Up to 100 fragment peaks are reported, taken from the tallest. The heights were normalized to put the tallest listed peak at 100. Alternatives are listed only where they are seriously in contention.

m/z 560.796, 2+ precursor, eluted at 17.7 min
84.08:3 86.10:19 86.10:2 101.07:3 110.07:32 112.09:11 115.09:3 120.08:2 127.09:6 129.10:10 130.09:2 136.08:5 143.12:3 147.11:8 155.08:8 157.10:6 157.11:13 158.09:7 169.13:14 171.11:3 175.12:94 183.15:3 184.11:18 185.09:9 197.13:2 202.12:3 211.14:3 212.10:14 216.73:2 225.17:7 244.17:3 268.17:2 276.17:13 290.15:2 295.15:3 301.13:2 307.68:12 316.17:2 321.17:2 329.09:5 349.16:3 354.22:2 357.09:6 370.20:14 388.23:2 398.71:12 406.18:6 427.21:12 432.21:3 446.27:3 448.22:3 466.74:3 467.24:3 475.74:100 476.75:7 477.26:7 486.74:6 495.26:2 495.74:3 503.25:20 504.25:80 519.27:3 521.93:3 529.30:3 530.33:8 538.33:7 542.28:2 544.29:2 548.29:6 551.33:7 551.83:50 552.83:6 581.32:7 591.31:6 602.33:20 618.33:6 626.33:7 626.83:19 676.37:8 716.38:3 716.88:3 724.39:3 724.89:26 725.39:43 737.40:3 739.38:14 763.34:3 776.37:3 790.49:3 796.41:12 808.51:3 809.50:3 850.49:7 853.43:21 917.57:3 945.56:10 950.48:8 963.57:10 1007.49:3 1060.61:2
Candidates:
  LGPGGHVNVDR: 99%
Modifications: none
Chemical formula: C47H77N17O15
Calculated mass: 1119.5785 Da
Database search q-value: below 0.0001
Source protein: NAD(P)H dehydrogenase (quinone) (FRAAL1206, Q0RRF1)
Protein's organism: Frankia alni
Observed mass: 1119.577 Da
Stretches of unproven order: N8-V9
Fragment assignments: 175.12: y(1)+, 290.15: y(2)+, 503.25: y(4)+, 602.33: y(5)+, 739.38: y(6)+, 370.20: y(6)++, 796.41: y(7)+, 398.71: y(7)++, 853.43: y(8)+, 427.21: y(8)++, 950.48: y(9)+, 475.74: y(9)++, 504.25: y(10)++, 171.11: b(2)+, 268.17: b(3)+, 519.27: b(6)+, 157.11: y(1)-H2O+, 158.09: y(1)-NH3+, 466.74: y(9)-H2O++, 495.26: y(10)-H2O++, 495.74: y(10)-NH3++, 143.12: a(2)+, 127.09: int(GP-CO), 155.08: int(GP), 212.10: int(GPG), 349.16: int(PGGH), 86.10: immonium L/I, 110.07: immonium H, 112.09: immonium R-NH3, 467.24: y(9)-H2O++ M+1
Apparently also in the isolation window: RILGVPATHR (2+, m/z 560.34): 581.32: y(5)+, 737.40: y(7)+, 808.51: b(8)+, 850.49: y(8)+, 945.56: b(9)+, 963.57: y(9)+

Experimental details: This sample is of Frankia alni ACN14a origin. Recorded for this sample: strain: ACN14a. Protein cleavage by trypsin. These spectra were measured on Q Exactive.